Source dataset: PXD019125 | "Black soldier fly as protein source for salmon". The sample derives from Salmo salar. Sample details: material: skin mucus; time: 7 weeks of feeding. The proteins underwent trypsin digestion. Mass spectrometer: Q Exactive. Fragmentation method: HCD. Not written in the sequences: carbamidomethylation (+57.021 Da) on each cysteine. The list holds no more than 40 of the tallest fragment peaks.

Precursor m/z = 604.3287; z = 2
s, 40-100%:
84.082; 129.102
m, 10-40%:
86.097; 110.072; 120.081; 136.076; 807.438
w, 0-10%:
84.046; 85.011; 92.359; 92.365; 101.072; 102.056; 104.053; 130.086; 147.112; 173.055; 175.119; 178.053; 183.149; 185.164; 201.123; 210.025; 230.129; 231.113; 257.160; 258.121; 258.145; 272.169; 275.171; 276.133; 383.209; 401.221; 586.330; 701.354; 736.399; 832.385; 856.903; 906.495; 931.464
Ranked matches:
1. (ac)-MKVASFNIQK (prob. 99%)
PTMs: acetylation on the N-terminus; Theoretical neutral mass: 1206.6431 Da; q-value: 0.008; Observed mass: 1206.643 Da; Residues the ladder does not order: M1-K2, S5-I8
Fragment matches: 147.112 [y1] | 275.171 [y2] | 736.399 [y6] | 807.438 [y7] | 906.495 [y8] | 401.221 [b3] | 129.102 [y1-H2O] | 130.086 [y1-NH3] | 257.160 [y2-H2O] | 258.145 [y2-NH3] | 383.209 [b3-H2O] | 84.046 [Imm-Q-NH3] | 84.082 [Imm-K-NH3] | 86.097 [Imm-L/I] | 101.072 [Imm-Q] | 104.053 [Imm-M] | 120.081 [Imm-F]